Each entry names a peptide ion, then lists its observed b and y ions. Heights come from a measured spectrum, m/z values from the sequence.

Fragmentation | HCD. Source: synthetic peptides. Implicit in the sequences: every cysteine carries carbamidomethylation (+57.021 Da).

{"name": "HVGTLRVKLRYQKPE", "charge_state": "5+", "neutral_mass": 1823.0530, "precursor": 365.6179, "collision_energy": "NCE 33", "mz_array": [245.113, 237.135, 477.293, 332.698, 294.156, 467.261, 439.598, 410.719, 148.060, 527.323, 373.208, 395.204, 484.625, 510.975, 529.982, 531.309, 387.584, 382.232, 446.280, 580.843, 441.938], "intensity_array": [100, 71, 29, 26, 23, 20, 13, 10, 9, 8, 6, 6, 6, 6, 5, 5, 4, 3, 3, 3, 2], "annotation": ["y2", "b2", "y11³⁺", "b6²⁺", "b3", "y7²⁺", "y10³⁺", "y6²⁺", "y1", "b13³⁺", "y3", "b4", "b12³⁺", "y12³⁺", "y13³⁺", "y8²⁺", "b10³⁺", "b7²⁺", "b8²⁺", "y9²⁺", "b11³⁺"]}

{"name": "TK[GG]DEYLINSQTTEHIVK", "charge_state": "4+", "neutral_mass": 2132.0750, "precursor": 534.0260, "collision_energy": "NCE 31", "mz_array": [751.326, 864.410, 578.801, 827.462, 521.780, 635.344, 147.113, 726.414, 588.262, 1042.553, 246.181, 955.521, 496.324, 625.367, 1156.596, 459.220, 691.886, 359.265, 344.193, 478.264, 376.167, 432.709, 423.898, 230.114, 414.235, 489.251], "intensity_array": [100, 92, 74, 61, 37, 35, 31, 29, 25, 20, 18, 16, 13, 11, 11, 10, 9, 7, 6, 6, 5, 5, 4, 3, 3, 3], "annotation": ["b5", "b6", "y10²⁺", "y7", "y9²⁺", "y11²⁺", "y1", "y6", "b4", "y9", "y2", "y8", "y4", "y5", "y10", "b3", "y12²⁺", "y3", "b2", "y8²⁺", "b5²⁺", "b6²⁺", "y11³⁺", "b3²⁺", "y7²⁺", "b7²⁺"]}

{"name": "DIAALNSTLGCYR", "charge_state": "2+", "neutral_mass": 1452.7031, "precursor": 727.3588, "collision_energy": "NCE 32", "mz_array": [970.441, 300.155, 229.118, 371.193, 1083.525, 856.398, 555.234, 1154.562, 769.366, 668.318, 1225.599, 175.119, 338.182, 484.277, 498.213, 598.320, 685.352], "intensity_array": [100, 85, 58, 57, 52, 44, 37, 29, 26, 25, 21, 9, 7, 7, 7, 1, 1], "annotation": ["y8", "b3", "b2", "b4", "y9", "y7", "y4", "y10", "y6", "y5", "y11", "y1", "y2", "b5", "y3", "b6", "b7"]}

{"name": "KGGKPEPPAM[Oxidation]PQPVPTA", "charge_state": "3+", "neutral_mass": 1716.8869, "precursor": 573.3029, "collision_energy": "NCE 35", "mz_array": [288.155, 505.260, 617.816, 191.103, 715.877, 1009.514, 431.743, 597.336, 371.240, 553.787, 666.342, 862.478, 347.698, 186.124, 694.388, 1234.625, 243.145, 396.224], "intensity_array": [100, 57, 42, 18, 14, 10, 9, 9, 8, 6, 6, 4, 3, 2, 2, 2, 1, 1], "annotation": ["y3", "b10²⁺", "b12²⁺", "y2", "b14²⁺", "b10", "b9²⁺", "b6", "b4", "b11²⁺", "b13²⁺", "b9", "b7²⁺", "b2", "b7", "b12", "b3", "b8²⁺"]}

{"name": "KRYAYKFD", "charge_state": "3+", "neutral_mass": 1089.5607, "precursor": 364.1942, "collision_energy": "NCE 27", "mz_array": [134.045, 682.367, 481.740, 409.208, 572.271, 281.113, 405.735, 643.309, 479.269, 810.462, 341.687, 519.304, 806.372, 286.639], "intensity_array": [100, 92, 90, 63, 59, 53, 22, 18, 14, 10, 8, 6, 6, 4], "annotation": ["y1", "b5", "y7²⁺", "y3", "y4", "y2", "b6²⁺", "y5", "b7²⁺", "b6", "b5²⁺", "b4", "y6", "y4²⁺"]}

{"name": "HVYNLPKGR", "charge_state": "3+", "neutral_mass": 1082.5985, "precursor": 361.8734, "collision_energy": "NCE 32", "mz_array": [457.288, 237.135, 360.235, 514.241, 229.148, 400.198, 232.140, 175.119, 684.415, 424.243, 570.372, 627.325, 847.478, 285.690, 342.711, 473.777], "intensity_array": [100, 37, 33, 33, 19, 18, 17, 11, 10, 6, 6, 3, 3, 2, 2, 2], "annotation": ["y4", "b2", "y3", "b4", "y4²⁺", "b3", "y2", "y1", "y6", "y7²⁺", "y5", "b5", "y7", "y5²⁺", "y6²⁺", "y8²⁺"]}

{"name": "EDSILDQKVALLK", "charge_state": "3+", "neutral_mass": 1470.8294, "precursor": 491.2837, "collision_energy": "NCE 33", "mz_array": [514.329, 457.787, 147.113, 543.386, 444.318, 260.197, 400.274, 671.481, 914.567, 614.387, 570.871, 799.540, 373.281, 245.077, 1027.651, 671.901, 332.109, 187.144, 336.244], "intensity_array": [100, 50, 37, 24, 22, 21, 18, 18, 16, 15, 13, 10, 9, 8, 8, 4, 3, 2, 2], "annotation": ["y9²⁺", "y8²⁺", "y1", "y5", "y4", "y2", "y7²⁺", "y6", "y8", "y11²⁺", "y10²⁺", "y7", "y3", "b2", "y9", "y12²⁺", "b3", "y3²⁺", "y6²⁺"]}